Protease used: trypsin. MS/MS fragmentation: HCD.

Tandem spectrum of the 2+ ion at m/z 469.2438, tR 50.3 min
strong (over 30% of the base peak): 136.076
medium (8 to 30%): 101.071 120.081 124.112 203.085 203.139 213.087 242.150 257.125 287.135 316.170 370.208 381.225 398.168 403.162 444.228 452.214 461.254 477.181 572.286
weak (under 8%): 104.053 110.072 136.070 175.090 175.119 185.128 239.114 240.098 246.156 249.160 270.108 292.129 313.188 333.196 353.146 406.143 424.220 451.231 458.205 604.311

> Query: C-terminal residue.
The residue is alanine (A).

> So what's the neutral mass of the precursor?
(m/z − 1.00728) × 2 = 936.473 Da.

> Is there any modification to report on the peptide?
No reportable modification.

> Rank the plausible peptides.
MALQQYLA - 99%

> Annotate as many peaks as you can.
{"Y immonium": 136.08, "b5": 572.29, "b4": 444.23, "b2": 203.09, "internal-LQ": 242.15, "b3": 316.17, "internal-QQ": 257.13, "y2": 203.14, "internal-LQQ": 370.21, "Q immonium": 101.07, "y2-H2O": 185.13, "a2": 175.09, "M immonium": 104.05, "internal-ALQ": 313.19, "internal-QY": 292.13}

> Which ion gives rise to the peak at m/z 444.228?
Assignment for m/z 444.228: b4, i.e. the first 4 residues (MALQ), charge 1+.

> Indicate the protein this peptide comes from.
Armadillo repeat-containing protein 8 (ARMC8, Q8IUR7, Homo sapiens), residues 666 to 673.